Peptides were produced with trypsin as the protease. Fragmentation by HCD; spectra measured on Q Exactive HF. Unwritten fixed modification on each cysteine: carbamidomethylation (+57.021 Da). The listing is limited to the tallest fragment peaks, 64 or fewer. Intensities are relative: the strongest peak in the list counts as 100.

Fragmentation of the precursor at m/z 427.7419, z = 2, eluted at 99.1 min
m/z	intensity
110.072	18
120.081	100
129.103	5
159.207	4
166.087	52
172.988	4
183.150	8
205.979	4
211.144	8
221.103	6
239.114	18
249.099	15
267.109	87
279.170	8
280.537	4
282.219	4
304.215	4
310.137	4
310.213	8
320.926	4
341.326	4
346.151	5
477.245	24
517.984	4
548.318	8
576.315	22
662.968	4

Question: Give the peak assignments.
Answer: y1 = 166.087, y2 = 279.170, b2 = 267.109, b4 = 477.245, b5 = 576.315, b2-H2O = 249.099, b3-H2O = 346.151, a2 = 239.114, a5 = 548.318, int. PL-CO = 183.150, int. PL = 211.144, int. PLV = 310.213, immonium H = 110.072, immonium F = 120.081

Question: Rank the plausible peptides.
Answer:
  HEPLVLF (confidence 95%)

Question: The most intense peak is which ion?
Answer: m/z 120.081 is due to immonium F, that is, the immonium ion of phenylalanine.

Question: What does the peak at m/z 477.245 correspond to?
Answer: The peak at m/z 477.245 is the ion b4, which here means the first 4 residues (HEPL), charge 1+.

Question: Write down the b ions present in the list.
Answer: b2, b4 and b5.

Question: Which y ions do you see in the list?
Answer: y1 and y2.